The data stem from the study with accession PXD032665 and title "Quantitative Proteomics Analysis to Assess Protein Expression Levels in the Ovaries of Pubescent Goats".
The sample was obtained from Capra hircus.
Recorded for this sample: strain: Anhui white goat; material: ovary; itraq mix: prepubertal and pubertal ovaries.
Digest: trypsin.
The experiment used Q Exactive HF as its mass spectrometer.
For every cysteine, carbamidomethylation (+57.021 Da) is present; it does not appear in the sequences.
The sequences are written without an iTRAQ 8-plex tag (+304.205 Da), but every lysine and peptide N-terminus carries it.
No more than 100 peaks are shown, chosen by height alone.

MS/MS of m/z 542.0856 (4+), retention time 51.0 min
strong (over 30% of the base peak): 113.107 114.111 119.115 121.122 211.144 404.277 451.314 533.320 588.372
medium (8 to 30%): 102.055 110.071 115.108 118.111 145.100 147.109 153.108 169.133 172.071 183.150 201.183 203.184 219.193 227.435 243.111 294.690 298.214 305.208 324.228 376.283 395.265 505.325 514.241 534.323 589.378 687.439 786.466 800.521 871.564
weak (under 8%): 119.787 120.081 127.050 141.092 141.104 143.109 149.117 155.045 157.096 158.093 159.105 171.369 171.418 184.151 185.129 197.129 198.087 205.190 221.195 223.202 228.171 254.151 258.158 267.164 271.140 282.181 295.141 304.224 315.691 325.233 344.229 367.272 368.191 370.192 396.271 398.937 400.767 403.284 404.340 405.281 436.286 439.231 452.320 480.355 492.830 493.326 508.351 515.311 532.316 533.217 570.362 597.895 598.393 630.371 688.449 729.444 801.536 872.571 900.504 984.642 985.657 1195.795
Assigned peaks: {"451.314": "y1 +K", "588.372": "y2 +H", "294.690": "y2^2", "687.439": "y3 +V", "344.229": "y3^2", "800.521": "y4 +L", "400.767": "y4^2", "871.564": "y5 +A", "436.286": "y5^2", "984.642": "y6 +L", "492.830": "y6^2", "597.895": "y8^2 +PL", "398.937": "y8^3", "404.277": "b1 +V", "533.320": "b2 +E", "630.371": "b3 +P", "729.444": "b4 +V", "786.466": "b5 +G", "900.504": "b6 +N", "570.362": "y2-H2O", "515.311": "b2-H2O", "376.283": "a1", "505.325": "a2", "157.096": "VG internal", "169.133": "PV-CO internal", "172.071": "GN internal", "183.150": "PL-CO internal", "185.129": "LA internal", "197.129": "PV internal", "211.144": "PL internal", "254.151": "PVG internal", "271.140": "VGN internal", "282.181": "APL internal", "298.214": "LLA internal", "324.228": "PLL internal", "368.191": "PVGN internal", "395.265": "APLL internal", "439.231": "PVGNA internal", "508.351": "PLLAL internal", "102.055": "imm. E", "110.071": "imm. H", "113.107": "reporter", "114.111": "reporter", "115.108": "reporter", "118.111": "reporter", "119.115": "reporter", "121.122": "reporter", "184.151": "PL-CO internal+i", "325.233": "PLL internal+i", "396.271": "APLL internal+i", "405.281": "b1+i", "452.320": "y1+i", "534.323": "b2+i", "589.378": "y2+i", "598.393": "y8^2+i", "872.571": "y5+i"}
Ranked matches:
  VEPVGNAPLLALVHK, confident
Modifications: only the fixed ones; Monoisotopic mass: 2164.3193 Da; Error: -2.8 ppm; Bonds covered: 13 of 14; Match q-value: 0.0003; Precursor neutral mass: 2164.313 Da; Stretches of unproven order: P8-L9